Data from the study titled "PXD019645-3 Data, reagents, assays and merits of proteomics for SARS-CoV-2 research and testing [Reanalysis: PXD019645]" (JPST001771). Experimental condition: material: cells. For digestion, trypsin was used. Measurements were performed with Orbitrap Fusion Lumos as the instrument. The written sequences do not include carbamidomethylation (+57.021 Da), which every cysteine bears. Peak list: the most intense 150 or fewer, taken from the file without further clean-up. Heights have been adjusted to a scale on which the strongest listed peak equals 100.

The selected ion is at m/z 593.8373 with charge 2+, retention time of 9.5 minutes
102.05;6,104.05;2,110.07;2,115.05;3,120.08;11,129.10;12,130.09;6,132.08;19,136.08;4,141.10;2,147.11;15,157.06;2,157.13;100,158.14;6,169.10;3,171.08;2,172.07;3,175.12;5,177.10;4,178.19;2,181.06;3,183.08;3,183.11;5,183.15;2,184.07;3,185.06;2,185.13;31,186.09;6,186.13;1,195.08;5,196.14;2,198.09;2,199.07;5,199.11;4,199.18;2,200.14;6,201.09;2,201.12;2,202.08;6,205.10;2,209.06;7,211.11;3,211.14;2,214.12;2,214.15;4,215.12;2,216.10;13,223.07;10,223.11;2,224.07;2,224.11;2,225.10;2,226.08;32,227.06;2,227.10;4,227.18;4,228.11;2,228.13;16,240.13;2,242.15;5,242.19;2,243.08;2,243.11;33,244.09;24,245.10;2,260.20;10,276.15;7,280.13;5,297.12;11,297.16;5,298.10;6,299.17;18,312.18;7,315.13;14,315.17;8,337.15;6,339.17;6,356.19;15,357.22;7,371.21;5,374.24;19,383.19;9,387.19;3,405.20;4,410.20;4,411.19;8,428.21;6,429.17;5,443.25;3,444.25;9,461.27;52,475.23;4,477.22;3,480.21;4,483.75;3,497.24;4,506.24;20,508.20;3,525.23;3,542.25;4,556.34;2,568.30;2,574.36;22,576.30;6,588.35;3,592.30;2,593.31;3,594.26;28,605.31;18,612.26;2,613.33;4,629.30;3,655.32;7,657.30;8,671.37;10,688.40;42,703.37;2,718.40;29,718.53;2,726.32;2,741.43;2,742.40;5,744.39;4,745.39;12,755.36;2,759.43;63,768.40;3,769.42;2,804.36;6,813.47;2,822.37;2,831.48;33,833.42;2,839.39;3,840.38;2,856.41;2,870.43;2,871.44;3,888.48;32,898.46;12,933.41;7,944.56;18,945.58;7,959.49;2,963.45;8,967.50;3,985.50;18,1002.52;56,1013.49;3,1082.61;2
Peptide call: NQLLLVTEEK
Assignment confidence: 0.99
Calculated monoisotopic mass: 1185.6605 Da | Precursor mass error: -0.4 ppm | Backbone bonds with an ion: 8 of 9 | Measured neutral mass: 1185.660 Da
Fragment assignments: 147.11 y1, 276.15 y2, 405.20 y3, 506.24 y4, 605.31 y5, 718.40 y6, 831.48 y7, 944.56 y8, 243.11 b2, 356.19 b3, 129.10 y1-H2O, 130.09 y1-NH3, 387.19 y3-H2O, 813.47 y7-H2O, 225.10 b2-H2O, 226.08 b2-NH3, 339.17 b3-NH3, 102.05 imm E